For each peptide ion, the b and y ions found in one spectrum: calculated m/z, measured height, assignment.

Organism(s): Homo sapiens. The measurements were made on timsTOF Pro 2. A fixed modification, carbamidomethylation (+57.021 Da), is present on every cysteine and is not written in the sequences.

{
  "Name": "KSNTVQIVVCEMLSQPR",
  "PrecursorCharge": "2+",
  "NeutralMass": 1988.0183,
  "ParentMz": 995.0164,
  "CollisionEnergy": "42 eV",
  "masses": [1459.740, 771.436, 600.346, 530.293, 731.387, 658.352, 330.177, 870.504, 1218.597, 1331.681, 1502.771],
  "heights": [100.0, 66.0, 53.2, 51.1, 46.8, 44.7, 25.5, 23.4, 23.4, 23.4, 21.3],
  "ann": ["y12", "b7", "y5", "b5", "y6", "b6", "b3", "b8", "y10", "y11", "b13"]
}

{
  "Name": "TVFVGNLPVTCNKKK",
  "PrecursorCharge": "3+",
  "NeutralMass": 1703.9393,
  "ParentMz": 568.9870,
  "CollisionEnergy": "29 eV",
  "masses": [601.340, 752.919, 778.424, 544.318, 629.850, 1258.694, 679.385, 974.545, 201.123, 487.776, 877.492],
  "heights": [100.0, 87.3, 87.3, 84.1, 66.7, 66.7, 42.8, 42.8, 36.5, 34.9, 17.5],
  "ann": ["y10²⁺", "y13²⁺", "y6", "y9²⁺", "y11²⁺", "y11", "y12²⁺", "y8", "b2", "y8²⁺", "y7"]
}

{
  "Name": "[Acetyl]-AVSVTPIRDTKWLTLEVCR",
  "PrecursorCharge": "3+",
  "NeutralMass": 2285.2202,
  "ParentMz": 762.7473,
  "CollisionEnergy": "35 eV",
  "masses": [676.345, 862.491, 1037.559, 538.781, 445.742, 981.536, 944.509, 755.425, 777.392, 893.985, 300.155, 994.043, 1082.584, 399.224, 602.829, 500.271, 653.353, 890.476, 434.218, 563.261, 1210.679, 1076.556, 976.546, 335.150, 1305.698, 698.883, 1420.725],
  "heights": [100.0, 64.2, 64.2, 61.0, 52.6, 52.6, 50.5, 48.4, 48.4, 47.4, 44.2, 42.1, 42.1, 37.9, 37.9, 36.8, 35.8, 28.4, 25.3, 25.3, 25.3, 13.7, 12.6, 11.6, 11.6, 10.5, 10.5],
  "ann": ["y5", "b15²⁺", "y17²⁺", "y8²⁺", "y7²⁺", "b9", "y15²⁺", "b13²⁺", "y6", "y14²⁺", "b3", "y16²⁺", "b10", "b4", "y9²⁺", "b5", "y10²⁺", "y7", "y3", "y4", "b11", "y8", "b17²⁺", "y2", "y10", "b12²⁺", "y11"]
}

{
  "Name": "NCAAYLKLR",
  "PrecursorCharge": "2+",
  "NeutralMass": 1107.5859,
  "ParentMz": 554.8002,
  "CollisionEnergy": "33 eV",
  "masses": [275.081, 763.482, 416.298, 994.550, 346.118, 529.382, 834.520, 288.203, 692.445],
  "heights": [100.0, 82.1, 62.7, 52.2, 50.7, 50.7, 31.3, 29.9, 17.9],
  "ann": ["b2", "y6", "y3", "y8", "b3", "y4", "y7", "y2", "y5"]
}